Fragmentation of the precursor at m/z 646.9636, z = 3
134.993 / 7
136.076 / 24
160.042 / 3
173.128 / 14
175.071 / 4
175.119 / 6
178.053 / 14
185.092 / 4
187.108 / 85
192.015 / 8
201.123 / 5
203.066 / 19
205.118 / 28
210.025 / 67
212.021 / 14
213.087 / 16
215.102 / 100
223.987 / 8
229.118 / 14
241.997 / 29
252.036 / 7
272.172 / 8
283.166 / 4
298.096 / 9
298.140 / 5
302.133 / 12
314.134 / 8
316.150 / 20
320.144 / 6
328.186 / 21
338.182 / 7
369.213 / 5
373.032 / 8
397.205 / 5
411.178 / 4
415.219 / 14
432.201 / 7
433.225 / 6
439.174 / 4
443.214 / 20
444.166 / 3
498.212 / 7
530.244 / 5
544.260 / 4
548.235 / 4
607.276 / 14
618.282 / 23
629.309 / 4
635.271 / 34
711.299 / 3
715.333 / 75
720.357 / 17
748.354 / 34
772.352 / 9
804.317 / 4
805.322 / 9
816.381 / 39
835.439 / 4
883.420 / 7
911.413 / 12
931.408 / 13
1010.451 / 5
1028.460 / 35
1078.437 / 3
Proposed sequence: SIHC(+57.02)HLYPDTPWC(+57.02)PR 0.99
Mods: carbamidomethylation on C4 and carbamidomethylation on C13; Elemental formula: C86H123N25O23S2; Calculated mass: 1937.8665 Da; Error: +1.3 ppm; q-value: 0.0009; From protein: Beta-1,3-N-acetylglucosaminyltransferase lunatic fringe (LFNG, Q8NES3); Protein positions: 361-375; Protein's organism: Homo sapiens; Residues the ladder does not order: S1-I2
Peaks accounted for: 136.076 (Imm-Y) | 173.128 (a(2)) | 175.119 (y(1)) | 201.123 (b(2)) | 272.172 (y(2)) | 314.134 (int PDT) | 338.182 (b(3)) | 411.178 (int IHC(+57.02)) | 432.201 (y(3)) | 498.212 (b(4)) | 548.235 (int IHC(+57.02)H) | 607.276 (a(5)) | 618.282 (y(4)) | 635.271 (b(5)) | 715.333 (y(5)) | 720.357 (a(6)) | 748.354 (b(6)) | 816.381 (y(6)) | 883.420 (a(7)) | 911.413 (b(7)) | 931.408 (y(7)) | 1010.451 (y(8)-H2O) | 1028.460 (y(8))

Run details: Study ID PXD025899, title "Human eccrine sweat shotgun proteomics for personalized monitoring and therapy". Sample organism: Homo sapiens. Sample conditions: material: eccrine sweat; clinical group: healthy. Enzyme: trypsin. Run on Q Exactive Plus. Fragment m/z values are singly charged equivalents where a charge could be assigned, and as recorded otherwise.